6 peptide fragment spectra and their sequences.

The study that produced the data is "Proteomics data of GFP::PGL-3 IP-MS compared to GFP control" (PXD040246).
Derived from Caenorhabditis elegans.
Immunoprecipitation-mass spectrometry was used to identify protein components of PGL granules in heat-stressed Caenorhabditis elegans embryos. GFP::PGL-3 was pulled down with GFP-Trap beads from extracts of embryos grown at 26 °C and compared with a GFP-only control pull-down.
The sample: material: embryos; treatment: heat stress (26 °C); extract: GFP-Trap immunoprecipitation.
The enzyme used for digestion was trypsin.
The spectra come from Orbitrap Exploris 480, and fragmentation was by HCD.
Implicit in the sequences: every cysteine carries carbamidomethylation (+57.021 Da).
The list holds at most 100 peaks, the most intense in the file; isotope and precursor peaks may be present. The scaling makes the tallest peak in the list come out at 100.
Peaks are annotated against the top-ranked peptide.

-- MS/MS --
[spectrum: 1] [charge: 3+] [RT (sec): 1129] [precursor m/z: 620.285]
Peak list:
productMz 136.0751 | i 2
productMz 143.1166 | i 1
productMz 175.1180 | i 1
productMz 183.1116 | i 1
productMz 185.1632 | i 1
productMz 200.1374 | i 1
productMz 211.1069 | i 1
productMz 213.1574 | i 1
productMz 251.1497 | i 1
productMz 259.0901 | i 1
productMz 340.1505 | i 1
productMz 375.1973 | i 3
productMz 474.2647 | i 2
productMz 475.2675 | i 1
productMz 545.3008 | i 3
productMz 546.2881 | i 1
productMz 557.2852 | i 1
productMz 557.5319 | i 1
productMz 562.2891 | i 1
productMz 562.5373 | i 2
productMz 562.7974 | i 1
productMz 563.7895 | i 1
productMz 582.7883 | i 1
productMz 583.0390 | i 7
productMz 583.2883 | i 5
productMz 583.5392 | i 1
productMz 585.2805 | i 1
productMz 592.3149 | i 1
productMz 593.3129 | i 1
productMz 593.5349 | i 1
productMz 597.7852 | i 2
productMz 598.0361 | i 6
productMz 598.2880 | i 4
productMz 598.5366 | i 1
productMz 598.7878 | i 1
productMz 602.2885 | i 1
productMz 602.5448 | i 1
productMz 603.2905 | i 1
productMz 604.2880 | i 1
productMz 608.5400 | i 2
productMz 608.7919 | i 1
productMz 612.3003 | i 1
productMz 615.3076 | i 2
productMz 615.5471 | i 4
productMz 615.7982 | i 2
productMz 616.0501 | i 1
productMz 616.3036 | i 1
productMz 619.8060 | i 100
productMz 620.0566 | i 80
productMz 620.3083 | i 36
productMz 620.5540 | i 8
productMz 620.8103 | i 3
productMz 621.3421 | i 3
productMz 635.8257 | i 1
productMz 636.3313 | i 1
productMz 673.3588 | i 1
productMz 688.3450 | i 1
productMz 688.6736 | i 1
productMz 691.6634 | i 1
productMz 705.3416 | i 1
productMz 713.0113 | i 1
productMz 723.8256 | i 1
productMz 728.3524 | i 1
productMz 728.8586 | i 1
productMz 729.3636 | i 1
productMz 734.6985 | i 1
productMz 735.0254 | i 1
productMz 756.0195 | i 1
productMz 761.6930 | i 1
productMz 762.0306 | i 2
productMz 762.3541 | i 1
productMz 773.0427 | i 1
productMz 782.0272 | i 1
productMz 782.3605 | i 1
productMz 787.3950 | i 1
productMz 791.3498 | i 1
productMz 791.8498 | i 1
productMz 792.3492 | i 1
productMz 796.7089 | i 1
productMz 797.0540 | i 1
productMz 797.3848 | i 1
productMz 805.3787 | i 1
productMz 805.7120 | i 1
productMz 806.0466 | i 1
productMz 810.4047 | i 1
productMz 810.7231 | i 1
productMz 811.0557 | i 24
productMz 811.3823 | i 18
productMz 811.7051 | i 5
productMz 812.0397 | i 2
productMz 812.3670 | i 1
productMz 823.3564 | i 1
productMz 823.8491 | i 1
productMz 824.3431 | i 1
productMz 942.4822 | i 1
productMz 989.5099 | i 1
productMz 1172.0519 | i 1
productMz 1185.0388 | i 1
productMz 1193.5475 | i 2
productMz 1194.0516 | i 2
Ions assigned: y1 at 175.1180; y3 at 375.1973; y4 at 474.2647; y5 at 545.3008; y6 at 673.3588; y7 at 787.3950; b5 at 585.2805; b2-NH3 at 211.1069; b3-NH3 at 340.1505; a2 at 200.1374; y4 13C at 475.2675
Best match: QVEEVEDENNQAVAER
Certainty: very likely

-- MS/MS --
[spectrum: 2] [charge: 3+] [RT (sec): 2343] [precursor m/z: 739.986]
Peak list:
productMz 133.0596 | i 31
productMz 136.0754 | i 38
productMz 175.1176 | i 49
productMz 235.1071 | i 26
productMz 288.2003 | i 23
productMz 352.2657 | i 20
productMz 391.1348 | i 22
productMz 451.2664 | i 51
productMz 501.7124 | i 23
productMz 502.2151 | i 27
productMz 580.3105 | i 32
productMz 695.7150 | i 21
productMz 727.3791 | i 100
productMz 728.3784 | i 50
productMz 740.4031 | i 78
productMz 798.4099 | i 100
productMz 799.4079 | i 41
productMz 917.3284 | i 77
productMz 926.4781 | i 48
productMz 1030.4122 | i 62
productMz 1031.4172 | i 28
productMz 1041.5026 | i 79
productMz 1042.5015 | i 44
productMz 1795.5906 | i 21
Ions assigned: y1 at 175.1176; y2 at 288.2003; y3 at 451.2664; y4 at 580.3105; y5 at 727.3791; y6 at 798.4099; y7 at 926.4781; y8 at 1041.5026; b9 at 917.3284; b10 at 1030.4122; Imm-Y at 136.0754; y5 13C at 728.3784; y6 13C at 799.4079; b10 13C at 1031.4172; y8 13C at 1042.5015
Best match: YGNHGCNGGLM[Oxidation]DQAFEYIR
Certainty: near certain

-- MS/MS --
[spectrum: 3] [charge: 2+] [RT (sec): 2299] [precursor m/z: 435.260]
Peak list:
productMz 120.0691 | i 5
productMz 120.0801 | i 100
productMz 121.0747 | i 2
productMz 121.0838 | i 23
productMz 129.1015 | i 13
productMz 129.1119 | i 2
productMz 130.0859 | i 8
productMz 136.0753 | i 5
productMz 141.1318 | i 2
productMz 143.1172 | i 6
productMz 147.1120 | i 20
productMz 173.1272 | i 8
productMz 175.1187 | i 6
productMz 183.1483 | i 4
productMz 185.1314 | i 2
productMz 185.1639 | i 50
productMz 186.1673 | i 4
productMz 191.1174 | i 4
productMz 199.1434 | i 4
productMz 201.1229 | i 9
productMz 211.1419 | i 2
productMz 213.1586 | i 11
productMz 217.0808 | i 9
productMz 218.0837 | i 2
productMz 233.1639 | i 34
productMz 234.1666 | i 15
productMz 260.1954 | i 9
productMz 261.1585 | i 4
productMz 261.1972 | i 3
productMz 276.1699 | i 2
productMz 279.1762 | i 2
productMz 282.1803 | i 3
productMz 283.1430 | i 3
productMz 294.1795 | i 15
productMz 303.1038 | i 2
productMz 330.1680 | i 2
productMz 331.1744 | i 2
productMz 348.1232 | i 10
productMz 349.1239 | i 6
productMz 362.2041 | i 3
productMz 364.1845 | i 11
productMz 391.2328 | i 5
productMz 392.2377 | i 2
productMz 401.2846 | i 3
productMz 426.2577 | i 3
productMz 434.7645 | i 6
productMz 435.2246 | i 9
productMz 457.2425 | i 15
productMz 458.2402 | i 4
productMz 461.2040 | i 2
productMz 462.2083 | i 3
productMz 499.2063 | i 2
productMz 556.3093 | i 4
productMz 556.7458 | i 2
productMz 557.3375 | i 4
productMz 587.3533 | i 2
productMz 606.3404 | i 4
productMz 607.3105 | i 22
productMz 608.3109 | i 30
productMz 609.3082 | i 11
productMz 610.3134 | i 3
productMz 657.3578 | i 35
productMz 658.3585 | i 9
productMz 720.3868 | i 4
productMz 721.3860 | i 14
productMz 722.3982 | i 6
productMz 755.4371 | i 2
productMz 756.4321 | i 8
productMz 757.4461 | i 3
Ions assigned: y1 at 147.1120; y2 at 294.1795; y3 at 457.2425; y4 at 556.3093; y5 at 657.3578; y6 at 756.4321; b2 at 213.1586; y1-H2O at 129.1015; y1-NH3 at 130.0859; y2-H2O at 276.1699; a2 at 185.1639; internal VT-CO at 173.1272; internal VT at 201.1229; internal TVY at 364.1845; Imm-F at 120.0801; Imm-Y at 136.0753; Imm-F 13C at 121.0838; a2 13C at 186.1673; y5 13C at 658.3585
Best match: LVTVYFK
Certainty: near certain

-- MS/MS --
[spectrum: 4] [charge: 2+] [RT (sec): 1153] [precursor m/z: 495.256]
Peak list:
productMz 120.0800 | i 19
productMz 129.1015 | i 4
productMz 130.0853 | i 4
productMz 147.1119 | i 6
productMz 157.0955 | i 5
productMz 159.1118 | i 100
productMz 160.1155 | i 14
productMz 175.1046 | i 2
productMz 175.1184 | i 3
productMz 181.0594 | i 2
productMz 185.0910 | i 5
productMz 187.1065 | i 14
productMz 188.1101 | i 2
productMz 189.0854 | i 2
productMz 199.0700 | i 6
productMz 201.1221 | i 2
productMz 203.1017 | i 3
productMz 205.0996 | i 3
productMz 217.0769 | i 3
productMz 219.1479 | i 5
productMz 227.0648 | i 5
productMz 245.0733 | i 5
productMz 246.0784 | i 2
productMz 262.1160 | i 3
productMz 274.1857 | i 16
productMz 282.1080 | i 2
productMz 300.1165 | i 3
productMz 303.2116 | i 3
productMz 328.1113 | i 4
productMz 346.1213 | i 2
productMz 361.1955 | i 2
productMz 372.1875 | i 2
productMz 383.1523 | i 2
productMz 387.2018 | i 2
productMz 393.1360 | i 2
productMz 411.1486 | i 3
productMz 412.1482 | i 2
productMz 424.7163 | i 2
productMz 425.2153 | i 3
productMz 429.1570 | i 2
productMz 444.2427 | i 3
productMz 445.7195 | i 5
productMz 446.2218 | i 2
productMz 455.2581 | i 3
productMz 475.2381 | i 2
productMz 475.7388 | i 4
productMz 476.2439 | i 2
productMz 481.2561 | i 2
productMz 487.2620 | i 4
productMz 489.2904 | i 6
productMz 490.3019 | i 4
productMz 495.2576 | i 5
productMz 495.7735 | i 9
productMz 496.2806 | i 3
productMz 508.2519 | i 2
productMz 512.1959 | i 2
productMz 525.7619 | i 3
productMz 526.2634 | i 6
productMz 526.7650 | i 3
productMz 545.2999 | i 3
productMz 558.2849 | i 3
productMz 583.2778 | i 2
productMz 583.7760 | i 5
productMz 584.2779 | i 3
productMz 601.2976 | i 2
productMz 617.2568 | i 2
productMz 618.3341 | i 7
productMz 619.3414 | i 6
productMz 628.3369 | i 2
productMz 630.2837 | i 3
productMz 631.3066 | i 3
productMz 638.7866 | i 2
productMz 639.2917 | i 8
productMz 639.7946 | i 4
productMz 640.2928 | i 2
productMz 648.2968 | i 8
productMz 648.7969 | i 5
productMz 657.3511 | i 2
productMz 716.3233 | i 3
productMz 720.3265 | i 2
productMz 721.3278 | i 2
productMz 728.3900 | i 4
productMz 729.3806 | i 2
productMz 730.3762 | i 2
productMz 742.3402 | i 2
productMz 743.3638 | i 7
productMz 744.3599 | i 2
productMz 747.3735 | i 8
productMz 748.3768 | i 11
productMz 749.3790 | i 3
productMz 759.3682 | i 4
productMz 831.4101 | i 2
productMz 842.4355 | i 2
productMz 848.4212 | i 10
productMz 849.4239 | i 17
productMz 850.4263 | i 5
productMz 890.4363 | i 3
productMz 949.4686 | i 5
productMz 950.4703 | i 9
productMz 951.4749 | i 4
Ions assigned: y1 at 147.1119; y4 at 444.2427; y5 at 558.2849; y6 at 657.3511; y7 at 728.3900; y8 at 842.4355; b2 at 262.1160; y1-H2O at 129.1015; y1-NH3 at 130.0853; Imm-F at 120.0800
Best match: FNAVNPAEK
Certainty: very likely

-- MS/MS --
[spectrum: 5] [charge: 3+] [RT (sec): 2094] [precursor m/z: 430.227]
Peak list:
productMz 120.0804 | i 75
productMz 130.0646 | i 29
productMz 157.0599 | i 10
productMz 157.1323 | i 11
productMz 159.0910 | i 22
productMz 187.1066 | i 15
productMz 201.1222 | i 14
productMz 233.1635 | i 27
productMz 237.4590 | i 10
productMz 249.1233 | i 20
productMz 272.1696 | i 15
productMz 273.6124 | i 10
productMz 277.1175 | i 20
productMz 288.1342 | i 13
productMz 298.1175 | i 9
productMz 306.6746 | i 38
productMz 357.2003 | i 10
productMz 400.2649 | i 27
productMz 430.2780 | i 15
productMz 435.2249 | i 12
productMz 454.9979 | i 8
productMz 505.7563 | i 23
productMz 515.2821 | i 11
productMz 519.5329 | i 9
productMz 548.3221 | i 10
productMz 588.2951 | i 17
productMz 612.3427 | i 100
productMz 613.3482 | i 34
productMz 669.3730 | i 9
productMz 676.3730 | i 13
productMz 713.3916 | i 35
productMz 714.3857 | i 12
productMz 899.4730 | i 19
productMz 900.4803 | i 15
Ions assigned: y2 at 272.1696; y3 at 400.2649; y4 at 515.2821; y5 at 612.3427; y5^2+ at 306.6746; y6 at 713.3916; y6^2+ at 357.2003; y7 at 899.4730; y9^2+ at 588.2951; y8-H2O^2+ at 505.7563; a2 at 233.1635; internal FE-CO at 249.1233; internal FE at 277.1175; internal WT at 288.1342; Imm-F at 120.0804; Imm-W at 159.0910; y5 13C at 613.3482; y7 13C at 900.4803
Best match: IFEWTPDKPR
Certainty: near certain

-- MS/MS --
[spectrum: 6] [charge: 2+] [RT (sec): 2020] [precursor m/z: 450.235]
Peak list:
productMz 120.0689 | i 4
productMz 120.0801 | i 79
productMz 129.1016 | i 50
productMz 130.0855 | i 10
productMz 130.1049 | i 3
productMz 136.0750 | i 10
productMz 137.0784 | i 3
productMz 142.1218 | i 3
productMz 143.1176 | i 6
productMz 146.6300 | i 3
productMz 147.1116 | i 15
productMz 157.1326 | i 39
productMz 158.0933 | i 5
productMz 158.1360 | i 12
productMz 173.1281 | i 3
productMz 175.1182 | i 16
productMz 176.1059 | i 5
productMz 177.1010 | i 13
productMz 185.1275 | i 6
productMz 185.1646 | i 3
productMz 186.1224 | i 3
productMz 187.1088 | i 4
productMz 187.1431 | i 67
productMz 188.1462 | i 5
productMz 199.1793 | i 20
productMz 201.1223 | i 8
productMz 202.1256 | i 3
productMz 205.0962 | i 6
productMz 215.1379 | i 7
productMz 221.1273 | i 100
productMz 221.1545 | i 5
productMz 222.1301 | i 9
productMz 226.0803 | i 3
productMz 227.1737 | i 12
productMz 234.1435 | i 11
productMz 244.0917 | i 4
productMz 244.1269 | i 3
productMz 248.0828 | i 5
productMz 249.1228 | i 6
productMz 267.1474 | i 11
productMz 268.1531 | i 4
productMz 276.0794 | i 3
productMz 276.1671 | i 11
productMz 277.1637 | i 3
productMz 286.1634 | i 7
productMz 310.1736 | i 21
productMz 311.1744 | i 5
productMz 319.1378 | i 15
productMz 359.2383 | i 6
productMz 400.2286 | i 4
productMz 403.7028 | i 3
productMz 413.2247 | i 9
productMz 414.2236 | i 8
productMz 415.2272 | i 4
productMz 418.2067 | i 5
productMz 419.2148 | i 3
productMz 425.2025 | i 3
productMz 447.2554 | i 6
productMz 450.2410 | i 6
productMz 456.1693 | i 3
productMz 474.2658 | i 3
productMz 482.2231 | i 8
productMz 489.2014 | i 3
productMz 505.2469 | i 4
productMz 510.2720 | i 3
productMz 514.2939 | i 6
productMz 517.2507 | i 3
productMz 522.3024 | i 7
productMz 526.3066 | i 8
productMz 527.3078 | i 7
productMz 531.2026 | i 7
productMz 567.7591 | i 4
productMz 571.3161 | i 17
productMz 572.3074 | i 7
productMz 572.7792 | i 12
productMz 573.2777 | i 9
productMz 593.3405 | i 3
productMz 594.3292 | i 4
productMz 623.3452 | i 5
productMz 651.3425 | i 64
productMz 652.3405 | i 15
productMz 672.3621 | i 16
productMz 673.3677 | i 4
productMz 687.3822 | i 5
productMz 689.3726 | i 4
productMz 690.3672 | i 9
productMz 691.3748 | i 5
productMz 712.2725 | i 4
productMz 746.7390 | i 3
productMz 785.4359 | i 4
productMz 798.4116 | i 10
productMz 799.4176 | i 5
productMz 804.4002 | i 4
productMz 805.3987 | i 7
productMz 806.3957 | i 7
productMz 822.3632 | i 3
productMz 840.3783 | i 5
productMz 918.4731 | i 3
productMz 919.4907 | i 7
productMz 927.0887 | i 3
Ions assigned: y1 at 147.1116; y2 at 234.1435; y4 at 447.2554; y5 at 594.3292; y6 at 651.3425; y7 at 798.4116; b2 at 249.1228; y1-H2O at 129.1016; y1-NH3 at 130.0855; a2 at 221.1273; internal GFN at 319.1378; internal GFNV at 418.2067; Imm-F at 120.0801; y1-H2O 13C at 130.1049; a2 13C at 222.1301; y6 13C at 652.3405; y7 13C at 799.4176
Best match: TFGFNVSK
Certainty: near certain